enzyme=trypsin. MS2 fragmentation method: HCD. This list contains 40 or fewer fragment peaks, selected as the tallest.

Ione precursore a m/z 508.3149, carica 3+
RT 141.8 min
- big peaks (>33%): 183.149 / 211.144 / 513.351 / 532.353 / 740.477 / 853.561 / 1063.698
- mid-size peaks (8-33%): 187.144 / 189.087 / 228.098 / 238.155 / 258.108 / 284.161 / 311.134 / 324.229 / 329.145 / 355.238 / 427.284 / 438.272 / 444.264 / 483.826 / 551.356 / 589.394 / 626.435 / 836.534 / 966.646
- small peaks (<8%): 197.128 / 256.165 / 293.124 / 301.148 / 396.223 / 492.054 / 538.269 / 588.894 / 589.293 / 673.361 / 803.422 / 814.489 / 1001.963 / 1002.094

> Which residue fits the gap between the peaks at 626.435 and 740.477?
With a residue mass of 114.043, asparagine (N) matches the gap of 114.042.

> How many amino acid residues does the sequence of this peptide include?
Residues: 14.

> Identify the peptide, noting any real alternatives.
1. ASSTIPILNLPIKR (99%)

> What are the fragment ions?
y(7) at 853.56; y(9)^2 at 532.35; int IP-CO at 183.15; y(9) at 1063.70; y(4) at 513.35; y(6) at 740.48; int IP at 211.14; y(8) at 966.65; y(7)^2 at 427.28; b(4)-H2O at 329.15; y(5) at 626.44; y(7)-NH3 at 836.53; y(8)^2 at 483.83; int IPI at 324.23; int PILN at 438.27; y(10)^2 13C at 589.39; b(3)-H2O at 228.10; int PILNL at 551.36; int ST at 189.09; y(10)^2 at 588.89